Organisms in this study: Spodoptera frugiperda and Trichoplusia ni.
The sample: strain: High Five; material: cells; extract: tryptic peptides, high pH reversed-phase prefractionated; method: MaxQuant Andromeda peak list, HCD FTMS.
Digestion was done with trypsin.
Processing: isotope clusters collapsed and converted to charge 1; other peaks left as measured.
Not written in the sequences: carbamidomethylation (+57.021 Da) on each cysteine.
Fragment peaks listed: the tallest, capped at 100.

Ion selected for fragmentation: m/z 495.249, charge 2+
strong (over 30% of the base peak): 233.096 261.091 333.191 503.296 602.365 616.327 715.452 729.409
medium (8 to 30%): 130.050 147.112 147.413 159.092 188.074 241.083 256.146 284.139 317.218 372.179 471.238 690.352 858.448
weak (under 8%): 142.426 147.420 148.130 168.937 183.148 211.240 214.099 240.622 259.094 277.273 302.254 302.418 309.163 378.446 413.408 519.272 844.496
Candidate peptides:
1. MELPWWK	0.99
Calculated monoisotopic mass: 988.4841 Da; Bond coverage: 6 of 6; Precursor neutral mass: 988.483 Da
Fragment matches: y1 147.112; y2 333.191; y3 519.272; y4 616.327; y5 729.409; y6 858.448; b2 261.091; a2 233.096; PW-28 internal 256.146; PW internal 284.139; immonium W 159.092